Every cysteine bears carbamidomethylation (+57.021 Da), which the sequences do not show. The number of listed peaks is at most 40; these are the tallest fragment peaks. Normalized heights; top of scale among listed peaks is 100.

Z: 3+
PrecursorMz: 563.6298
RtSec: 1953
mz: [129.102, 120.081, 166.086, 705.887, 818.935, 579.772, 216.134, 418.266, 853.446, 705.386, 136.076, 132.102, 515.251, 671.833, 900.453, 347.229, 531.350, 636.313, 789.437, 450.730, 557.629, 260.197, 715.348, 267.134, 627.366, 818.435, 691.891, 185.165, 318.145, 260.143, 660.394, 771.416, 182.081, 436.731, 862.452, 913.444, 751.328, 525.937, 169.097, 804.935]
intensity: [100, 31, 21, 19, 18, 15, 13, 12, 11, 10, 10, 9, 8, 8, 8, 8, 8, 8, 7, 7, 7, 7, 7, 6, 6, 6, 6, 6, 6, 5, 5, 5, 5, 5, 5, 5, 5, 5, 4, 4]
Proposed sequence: KRNVESGEEELASKL, almost certain, 99%
PTMs: none
Elemental formula: C70H121N21O27
Monoisotopic mass: 1687.8741 Da
Mass error: -3.8 ppm
Explained intensity: 29%
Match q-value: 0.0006
Source protein: Serine/threonine-protein phosphatase PGAM5, mitochondrial (PGAM5, Q96HS1)
Position in protein: 75-89
Termini: one end was not made by the enzyme
Peak annotations: 579.772 b10^2 | 418.266 y4 | 132.102 y1 | 515.251 b9^2 | 671.833 b12^2 | 900.453 b8 | 347.229 y3 | 531.350 y5 | 636.313 b11^2 | 789.437 y7 | 450.730 b8^2 | 557.629 parent-H2O^3 | 260.197 y2 | 715.348 b13^2 | 660.394 y6 | 771.416 b7

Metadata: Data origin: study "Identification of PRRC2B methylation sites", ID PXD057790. The origin of the sample is Homo sapiens. Conditions of this sample: strain: HEK 293T; extract: chymotrypsin digest. Proteolytic enzyme: chymotrypsin. The peptide ions were fragmented by HCD; the mass spectrometer was Q Exactive.